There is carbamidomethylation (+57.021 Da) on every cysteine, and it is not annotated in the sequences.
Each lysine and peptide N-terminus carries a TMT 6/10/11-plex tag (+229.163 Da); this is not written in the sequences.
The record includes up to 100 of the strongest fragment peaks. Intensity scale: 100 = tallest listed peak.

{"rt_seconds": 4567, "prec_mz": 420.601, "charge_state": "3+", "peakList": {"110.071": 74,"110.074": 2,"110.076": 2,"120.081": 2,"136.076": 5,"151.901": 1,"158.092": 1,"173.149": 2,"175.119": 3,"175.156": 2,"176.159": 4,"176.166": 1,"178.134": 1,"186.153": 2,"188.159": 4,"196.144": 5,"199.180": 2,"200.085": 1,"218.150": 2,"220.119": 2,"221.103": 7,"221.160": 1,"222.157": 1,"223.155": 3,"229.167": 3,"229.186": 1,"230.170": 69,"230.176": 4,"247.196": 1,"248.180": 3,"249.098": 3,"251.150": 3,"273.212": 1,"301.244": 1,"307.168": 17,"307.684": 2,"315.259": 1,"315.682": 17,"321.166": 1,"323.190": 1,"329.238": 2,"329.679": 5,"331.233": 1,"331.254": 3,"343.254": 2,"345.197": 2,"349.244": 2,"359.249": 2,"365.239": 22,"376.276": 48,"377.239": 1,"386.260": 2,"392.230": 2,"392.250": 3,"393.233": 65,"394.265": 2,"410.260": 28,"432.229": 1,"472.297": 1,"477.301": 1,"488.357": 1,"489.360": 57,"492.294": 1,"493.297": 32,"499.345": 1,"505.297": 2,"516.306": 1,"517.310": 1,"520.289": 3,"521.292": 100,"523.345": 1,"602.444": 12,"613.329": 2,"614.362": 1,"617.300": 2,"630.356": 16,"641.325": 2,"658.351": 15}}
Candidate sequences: {"SFHGILK": "moderate, 70%", "SFGHILK": "very weak, 25%"}
Neutral mass: 1258.781 Da
Peak assignments (first sequence): imm H 110.071; intact tag 230.170; y2 489.360; y1 376.276; a4 630.356; b4 658.351; y3 602.444; b4++ 329.679; imm F 120.081; y1-NH3 359.249; y6++ 472.297

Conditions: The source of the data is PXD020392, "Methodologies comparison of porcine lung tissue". In terms of species, the sample is from Sus scrofa domesticus. Experimental condition: material: lung tissue; tmt mix: control and hydrogen sulfide inhalation lung samples; fraction: fraction 4. Protease: trypsin. The peptide ions were fragmented by HCD; the mass spectrometer was Orbitrap Fusion Lumos.